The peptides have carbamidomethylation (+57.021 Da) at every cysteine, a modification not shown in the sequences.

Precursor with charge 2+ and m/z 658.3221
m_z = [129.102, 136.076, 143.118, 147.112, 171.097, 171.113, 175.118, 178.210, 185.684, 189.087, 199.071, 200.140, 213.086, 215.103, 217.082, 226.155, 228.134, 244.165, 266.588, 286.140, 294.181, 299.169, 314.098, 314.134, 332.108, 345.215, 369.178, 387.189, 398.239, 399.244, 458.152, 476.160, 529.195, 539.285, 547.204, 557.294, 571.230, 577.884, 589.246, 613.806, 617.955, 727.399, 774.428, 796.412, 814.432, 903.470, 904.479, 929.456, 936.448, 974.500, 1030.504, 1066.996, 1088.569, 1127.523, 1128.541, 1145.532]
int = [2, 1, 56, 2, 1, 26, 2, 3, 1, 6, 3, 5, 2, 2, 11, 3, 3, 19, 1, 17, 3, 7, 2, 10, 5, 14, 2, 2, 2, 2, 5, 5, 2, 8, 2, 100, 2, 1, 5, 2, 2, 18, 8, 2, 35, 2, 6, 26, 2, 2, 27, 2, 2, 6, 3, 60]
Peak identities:
147.112,y1
244.165,y2
345.215,y3
557.294,y5
727.399,y7
814.432,y8
929.456,y9
1030.504,y10
1145.532,y11
171.113,b2
286.140,b3
387.189,b4
589.246,b6
129.102,y1-H2O
226.155,y2-H2O
539.285,y5-H2O
796.412,y8-H2O
1127.523,y11-H2O
613.806,y12-H2O 2+
369.178,b4-H2O
571.230,b6-H2O
143.118,a2
189.087,int. DT-CO
199.071,int. DT-H2O
213.086,int. PD
215.103,int. VD
217.082,int. DT
314.098,int. DTD-H2O
314.134,int. PDT
332.108,int. DTD
Candidates, best first:
#1 AVDTDSGIPDTPK [0.99]
Modified residues: none; Chemical formula: C55H90N14O23; Precursor mass error: -0.5 ppm; From protein: Uncharacterized protein LOC113499321 (LOC113499321, A0A7E5W5P8); Location: 398-410; Stretches of unproven order: A1-V2, G7-I8, P9-D10

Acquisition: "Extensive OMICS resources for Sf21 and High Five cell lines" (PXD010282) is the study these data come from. The study's record names Spodoptera frugiperda and Trichoplusia ni. Conditions of this sample: strain: High Five; material: cells; extract: tryptic peptides, high pH reversed-phase prefractionated; method: MaxQuant Andromeda peak list, HCD FTMS. The peptides result from digestion with trypsin. These are deconvoluted peaks, so an ion of higher charge, the precursor included, can appear at its 1+ m/z.